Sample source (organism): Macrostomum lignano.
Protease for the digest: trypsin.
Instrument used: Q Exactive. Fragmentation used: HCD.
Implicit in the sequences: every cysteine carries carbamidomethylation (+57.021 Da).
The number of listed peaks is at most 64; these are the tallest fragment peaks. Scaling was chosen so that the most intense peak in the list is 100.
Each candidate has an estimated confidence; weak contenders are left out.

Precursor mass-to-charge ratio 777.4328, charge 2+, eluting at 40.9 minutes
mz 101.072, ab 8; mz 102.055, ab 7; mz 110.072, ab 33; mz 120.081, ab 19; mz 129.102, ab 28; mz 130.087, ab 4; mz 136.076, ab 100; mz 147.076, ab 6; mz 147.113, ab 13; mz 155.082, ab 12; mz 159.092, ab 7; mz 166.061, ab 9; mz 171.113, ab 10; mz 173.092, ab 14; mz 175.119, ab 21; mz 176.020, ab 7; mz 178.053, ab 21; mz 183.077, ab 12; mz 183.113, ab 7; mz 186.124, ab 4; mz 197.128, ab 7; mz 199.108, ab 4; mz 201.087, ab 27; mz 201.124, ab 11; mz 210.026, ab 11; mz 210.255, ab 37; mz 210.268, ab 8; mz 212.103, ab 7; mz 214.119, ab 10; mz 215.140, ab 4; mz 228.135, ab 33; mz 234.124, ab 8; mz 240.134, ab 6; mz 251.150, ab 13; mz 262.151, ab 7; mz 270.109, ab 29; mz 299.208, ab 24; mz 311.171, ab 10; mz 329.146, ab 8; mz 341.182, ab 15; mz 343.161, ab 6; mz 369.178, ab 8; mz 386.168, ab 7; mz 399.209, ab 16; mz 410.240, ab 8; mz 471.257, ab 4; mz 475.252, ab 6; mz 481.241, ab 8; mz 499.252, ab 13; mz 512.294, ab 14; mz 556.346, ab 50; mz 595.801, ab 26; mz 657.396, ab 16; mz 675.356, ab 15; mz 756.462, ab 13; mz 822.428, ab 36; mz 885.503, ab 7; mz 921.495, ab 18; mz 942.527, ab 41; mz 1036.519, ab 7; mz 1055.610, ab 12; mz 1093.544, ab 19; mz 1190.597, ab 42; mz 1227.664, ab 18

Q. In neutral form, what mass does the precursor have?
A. 1552.851 Da = 2 × (m/z − 1.00728).

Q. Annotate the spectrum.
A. {"147.11": "y(1) +K", "556.35": "y(6)", "657.40": "y(7) +T", "756.46": "y(8) +V", "885.50": "y(9) +E", "942.53": "y(10) +G", "1055.61": "y(11) +I", "1227.66": "y(13) +GD", "171.11": "b(2) +IG", "228.14": "b(3) +G", "499.25": "b(6) +VGD", "129.10": "y(1)-H2O", "130.09": "y(1)-NH3", "481.24": "b(6)-H2O", "471.26": "a(6)", "212.10": "PGG internal", "214.12": "GGV internal", "311.17": "PGGV internal", "329.15": "GVGD internal", "343.16": "GDIG internal", "410.24": "PGGVV internal", "102.06": "imm E"}

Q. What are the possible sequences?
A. IGGVGDIGEVTPGGVVK, 99%

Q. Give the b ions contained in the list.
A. b2, b3 and b6.

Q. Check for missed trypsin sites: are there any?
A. Count: 0.